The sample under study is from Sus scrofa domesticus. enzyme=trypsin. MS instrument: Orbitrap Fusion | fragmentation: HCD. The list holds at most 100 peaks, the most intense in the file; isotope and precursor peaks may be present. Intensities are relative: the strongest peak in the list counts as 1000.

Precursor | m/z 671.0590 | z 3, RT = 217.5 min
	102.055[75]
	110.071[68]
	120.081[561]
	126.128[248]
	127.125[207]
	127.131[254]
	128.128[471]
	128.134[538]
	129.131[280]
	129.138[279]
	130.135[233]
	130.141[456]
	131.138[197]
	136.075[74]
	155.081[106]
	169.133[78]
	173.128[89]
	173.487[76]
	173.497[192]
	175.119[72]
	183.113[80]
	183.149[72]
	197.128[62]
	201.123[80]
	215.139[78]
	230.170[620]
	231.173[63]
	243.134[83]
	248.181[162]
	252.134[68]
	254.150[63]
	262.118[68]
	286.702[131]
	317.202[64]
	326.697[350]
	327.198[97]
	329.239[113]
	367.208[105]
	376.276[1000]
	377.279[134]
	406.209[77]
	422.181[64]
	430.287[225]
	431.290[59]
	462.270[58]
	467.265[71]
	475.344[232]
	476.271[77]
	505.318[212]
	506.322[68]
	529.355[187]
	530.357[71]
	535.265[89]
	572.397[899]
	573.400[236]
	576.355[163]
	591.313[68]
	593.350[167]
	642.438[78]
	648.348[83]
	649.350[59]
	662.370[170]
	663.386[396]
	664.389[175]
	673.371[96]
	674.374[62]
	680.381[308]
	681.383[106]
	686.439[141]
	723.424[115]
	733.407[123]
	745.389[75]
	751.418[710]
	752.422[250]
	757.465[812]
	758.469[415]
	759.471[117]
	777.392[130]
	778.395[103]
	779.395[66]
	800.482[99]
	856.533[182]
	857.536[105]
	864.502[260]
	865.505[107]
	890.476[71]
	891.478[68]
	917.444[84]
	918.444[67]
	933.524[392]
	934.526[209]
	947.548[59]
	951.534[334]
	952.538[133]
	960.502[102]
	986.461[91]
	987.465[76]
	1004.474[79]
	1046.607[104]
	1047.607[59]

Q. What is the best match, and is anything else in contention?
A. (+229.16)-SLYSAISLFNNPVK(+229.16) (prob. 99%)

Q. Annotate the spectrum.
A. 376.276 y1, 475.344 y2, 572.397 y3, 286.702 y3++, 686.439 y4, 800.482 y5, 947.548 y6, 317.202 b1, 430.287 b2, 593.350 b3, 680.381 b4, 751.418 b5, 864.502 b6, 951.534 b7, 662.370 b4-H2O, 733.407 b5-H2O, 933.524 b7-H2O, 1046.607 b8-H2O, 723.424 a5, 169.133 int PV-CO, 173.128 int IS-CO, 183.113 int IS-H2O, 197.128 int PV, 201.123 int IS, 262.118 int FN, 120.081 imm(F), 136.075 imm(Y), 230.170 intact tag, 126.128 tag reporter, 127.125 tag reporter, 127.131 tag reporter, 128.128 tag reporter, 128.134 tag reporter, 129.131 tag reporter, 129.138 tag reporter, 130.135 tag reporter, 130.141 tag reporter, 131.138 tag reporter, 231.173 intact tag M+1, 377.279 y1 M+1, 431.290 b2 M+1, 573.400 y3 M+1, 681.383 b4 M+1, 752.422 b5 M+1, 865.505 b6 M+1, 934.526 b7-H2O M+1, 952.538 b7 M+1, 1047.607 b8-H2O M+1
Probably co-isolated: (+229.16)-VTVLDVPGPPGPIEISNVSAEK(+229.16), charge 4, m/z 669.89; its peaks: 505.318 y2, 529.355 b3, 576.355 y3, 642.438 b4, 663.386 y4, 757.465 b5, 856.533 b6